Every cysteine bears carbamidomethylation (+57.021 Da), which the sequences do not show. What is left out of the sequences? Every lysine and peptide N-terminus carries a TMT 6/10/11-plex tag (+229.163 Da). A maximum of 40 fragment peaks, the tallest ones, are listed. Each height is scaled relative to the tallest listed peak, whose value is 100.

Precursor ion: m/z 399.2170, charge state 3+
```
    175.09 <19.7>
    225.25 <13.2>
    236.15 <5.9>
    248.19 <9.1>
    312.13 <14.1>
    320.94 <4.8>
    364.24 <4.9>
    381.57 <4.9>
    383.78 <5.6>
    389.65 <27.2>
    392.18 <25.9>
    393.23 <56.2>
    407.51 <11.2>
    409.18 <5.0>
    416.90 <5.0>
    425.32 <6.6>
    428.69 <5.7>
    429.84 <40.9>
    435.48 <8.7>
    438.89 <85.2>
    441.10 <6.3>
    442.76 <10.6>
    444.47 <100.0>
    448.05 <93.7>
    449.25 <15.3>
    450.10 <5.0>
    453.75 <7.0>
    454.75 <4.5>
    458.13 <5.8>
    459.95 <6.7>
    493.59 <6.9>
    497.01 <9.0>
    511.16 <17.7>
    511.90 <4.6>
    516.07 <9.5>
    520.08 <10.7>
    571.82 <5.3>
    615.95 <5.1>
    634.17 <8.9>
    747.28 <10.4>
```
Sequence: WMSLHHR
ID confidence: very likely
Chemical formula: C51[13C]4H83N16[15N]O11S
Theoretical neutral mass: 1194.6283 Da
Precursor mass error: +0.7 ppm
From protein: Platelet-activating factor acetylhydrolase IB subunit alpha1 (Pafah1b3, Q61205)
Measured neutral mass: 1194.629 Da
Residues the ladder does not order: W1-S3
Peak assignments: 175.09: y1 | 225.25: y3 2+ | 312.13: y2 | 393.23: prec-H2O 3+ | 442.76: b5 2+ | 511.16: b6 2+ | 634.17: b3 | 747.28: b4

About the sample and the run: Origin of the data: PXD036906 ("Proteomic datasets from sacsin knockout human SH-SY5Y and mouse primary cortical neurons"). Material from Mus musculus was analysed. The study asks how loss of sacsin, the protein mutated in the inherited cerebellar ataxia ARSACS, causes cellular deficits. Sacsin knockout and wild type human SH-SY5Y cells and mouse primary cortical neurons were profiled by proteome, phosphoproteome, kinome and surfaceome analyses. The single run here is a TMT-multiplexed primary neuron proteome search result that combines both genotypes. The protein sample was treated with trypsin for digestion. Tandem mass spectra were obtained by CID. The fragment scans are low resolution (about ±0.5 m/z).